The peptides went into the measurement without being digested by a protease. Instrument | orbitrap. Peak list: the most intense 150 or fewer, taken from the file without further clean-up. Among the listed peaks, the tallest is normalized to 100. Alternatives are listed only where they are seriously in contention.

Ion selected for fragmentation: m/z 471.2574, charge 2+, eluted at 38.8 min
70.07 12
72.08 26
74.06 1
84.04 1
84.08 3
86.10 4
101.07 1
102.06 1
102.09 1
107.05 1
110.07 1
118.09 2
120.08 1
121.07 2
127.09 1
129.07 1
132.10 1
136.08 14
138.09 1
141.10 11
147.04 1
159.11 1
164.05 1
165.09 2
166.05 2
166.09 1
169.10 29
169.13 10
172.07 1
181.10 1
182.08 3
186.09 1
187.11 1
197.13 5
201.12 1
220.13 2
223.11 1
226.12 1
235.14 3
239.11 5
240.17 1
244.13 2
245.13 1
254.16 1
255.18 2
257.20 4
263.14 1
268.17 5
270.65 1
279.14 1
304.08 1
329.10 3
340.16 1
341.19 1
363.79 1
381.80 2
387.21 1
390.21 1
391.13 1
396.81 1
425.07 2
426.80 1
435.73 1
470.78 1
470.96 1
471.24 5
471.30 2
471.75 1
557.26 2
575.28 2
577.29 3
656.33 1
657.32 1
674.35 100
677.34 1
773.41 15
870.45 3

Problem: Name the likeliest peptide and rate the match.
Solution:
- APVPSRSEV (0.99)

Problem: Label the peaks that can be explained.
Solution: 70.07 immonium P; 72.08 immonium V; 84.04 immonium E-H2O; 102.06 immonium E; 118.09 y1; 141.10 a2; 169.10 b2; 169.13 internal-PV-CO; 197.13 internal-PV; 240.17 a3; 268.17 b3; 341.19 internal-PSR; 387.21 y7 2+; 435.73 y8 2+; 557.26 internal-PSRSE; 656.33 y6-H2O; 657.32 y6-NH3; 674.35 y6; 773.41 y7